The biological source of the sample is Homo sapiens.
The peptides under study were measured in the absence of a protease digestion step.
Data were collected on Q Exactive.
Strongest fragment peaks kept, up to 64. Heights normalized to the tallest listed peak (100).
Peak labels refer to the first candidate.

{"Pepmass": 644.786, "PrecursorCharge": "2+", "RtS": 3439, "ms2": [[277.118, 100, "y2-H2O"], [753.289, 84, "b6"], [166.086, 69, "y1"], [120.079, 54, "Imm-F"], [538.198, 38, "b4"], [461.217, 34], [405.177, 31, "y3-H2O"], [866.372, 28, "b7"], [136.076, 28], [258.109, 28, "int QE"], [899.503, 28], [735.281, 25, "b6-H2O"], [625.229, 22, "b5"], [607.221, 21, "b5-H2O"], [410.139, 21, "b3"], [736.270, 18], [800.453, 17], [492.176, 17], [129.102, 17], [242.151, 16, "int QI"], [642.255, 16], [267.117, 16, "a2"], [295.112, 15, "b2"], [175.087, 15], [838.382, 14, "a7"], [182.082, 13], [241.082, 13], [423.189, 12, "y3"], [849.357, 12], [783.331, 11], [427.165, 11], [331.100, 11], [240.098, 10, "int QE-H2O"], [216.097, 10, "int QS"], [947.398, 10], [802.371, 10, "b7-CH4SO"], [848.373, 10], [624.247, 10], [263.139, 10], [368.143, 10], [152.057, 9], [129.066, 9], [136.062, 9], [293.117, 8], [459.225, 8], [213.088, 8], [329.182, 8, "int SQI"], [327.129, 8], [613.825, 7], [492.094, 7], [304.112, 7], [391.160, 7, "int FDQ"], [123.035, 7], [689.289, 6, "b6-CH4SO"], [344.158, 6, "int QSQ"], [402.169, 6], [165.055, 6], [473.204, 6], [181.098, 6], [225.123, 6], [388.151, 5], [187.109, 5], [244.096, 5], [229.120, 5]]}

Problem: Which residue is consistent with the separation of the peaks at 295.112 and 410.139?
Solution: It works out to 115.027, which fits aspartate (D) (residue mass 115.027).

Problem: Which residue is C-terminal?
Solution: Phenylalanine, i.e. F.

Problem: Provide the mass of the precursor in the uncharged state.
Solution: The expression (m/z − 1.00728) × 2 evaluates to 1287.557 Da.

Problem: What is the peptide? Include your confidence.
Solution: M(+15.99)FDQSQIQEF - very strong, 99%

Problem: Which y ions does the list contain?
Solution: y1 and y3.